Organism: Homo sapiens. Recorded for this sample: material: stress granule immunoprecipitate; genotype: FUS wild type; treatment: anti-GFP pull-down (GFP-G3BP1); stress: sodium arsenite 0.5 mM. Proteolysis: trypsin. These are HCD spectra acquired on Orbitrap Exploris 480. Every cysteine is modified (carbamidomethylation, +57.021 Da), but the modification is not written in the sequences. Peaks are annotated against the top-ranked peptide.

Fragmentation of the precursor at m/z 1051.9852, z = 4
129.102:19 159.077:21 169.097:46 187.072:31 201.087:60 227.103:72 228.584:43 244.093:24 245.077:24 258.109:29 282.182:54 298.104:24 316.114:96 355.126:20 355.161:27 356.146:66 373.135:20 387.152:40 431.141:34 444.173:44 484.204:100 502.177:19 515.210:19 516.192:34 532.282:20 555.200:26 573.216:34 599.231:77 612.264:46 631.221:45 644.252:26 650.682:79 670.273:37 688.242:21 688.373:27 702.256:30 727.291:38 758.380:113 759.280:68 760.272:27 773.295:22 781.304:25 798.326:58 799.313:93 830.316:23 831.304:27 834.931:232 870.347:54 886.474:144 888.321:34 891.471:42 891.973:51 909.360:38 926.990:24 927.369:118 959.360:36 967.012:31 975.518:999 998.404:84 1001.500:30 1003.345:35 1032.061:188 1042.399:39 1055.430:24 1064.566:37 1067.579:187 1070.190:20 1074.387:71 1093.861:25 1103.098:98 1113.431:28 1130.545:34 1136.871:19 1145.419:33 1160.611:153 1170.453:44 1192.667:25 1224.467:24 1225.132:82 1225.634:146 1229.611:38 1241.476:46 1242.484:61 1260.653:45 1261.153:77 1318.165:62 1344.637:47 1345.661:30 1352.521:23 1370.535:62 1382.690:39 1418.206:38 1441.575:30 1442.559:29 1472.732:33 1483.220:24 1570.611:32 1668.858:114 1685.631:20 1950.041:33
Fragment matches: {"532.282": "y4", "758.380": "y6", "886.474": "y7", "1001.500": "y8", "1130.545": "y9", "1229.611": "y10", "1344.637": "y11", "1472.732": "y12", "1668.858": "y14", "834.931": "y14^2", "891.471": "y15^2", "926.990": "y16^2", "1950.041": "y17", "975.518": "y17^2", "650.682": "y17^3", "1032.061": "y18^2", "688.373": "y18^3", "1067.579": "y19^2", "1103.098": "y20^2", "1160.611": "y21^2", "1225.132": "y22^2", "1260.653": "y23^2", "1318.165": "y24^2", "1382.690": "y25^2", "1418.206": "y26^2", "355.161": "b4", "484.204": "b5", "612.264": "b6", "727.291": "b7", "798.326": "b8", "927.369": "b9", "998.404": "b10", "1055.430": "b11", "1170.453": "b12", "1370.535": "b14", "1441.575": "b15", "1570.611": "b16", "1685.631": "b17", "967.012": "y17-17^2", "781.304": "b8-17", "909.360": "b9-18", "1224.467": "b13-17", "1352.521": "b14-18", "159.077": "int. DA-28", "169.097": "int. AP", "187.072": "int. DA", "201.087": "int. AE", "227.103": "int. PE", "244.093": "int. QD", "245.077": "int. ED", "258.109": "int. EQ", "282.182": "int. ALP", "298.104": "int. DAE-18", "316.114": "int. DAE", "355.126": "int. EQD-18", "356.146": "int. PEE", "373.135": "int. EQD", "387.152": "int. EEQ", "431.141": "int. DAED", "444.173": "int. EQDA", "502.177": "int. EEQD", "599.231": "int. PEEQD", "891.973": "y15^2 iso1", "1225.634": "y22^2 iso1", "1261.153": "y23^2 iso1"}
Candidate: GAPEEQDAEAGDAEAEDAEDAALPALPVKDVEDKPEQQTR
Confidence: 99%
Modifications: none; Calculated mass: 4203.9204 Da; Share of listed intensity explained: 79%; Bond coverage: 30 of 39; Neutral mass: 4203.912 Da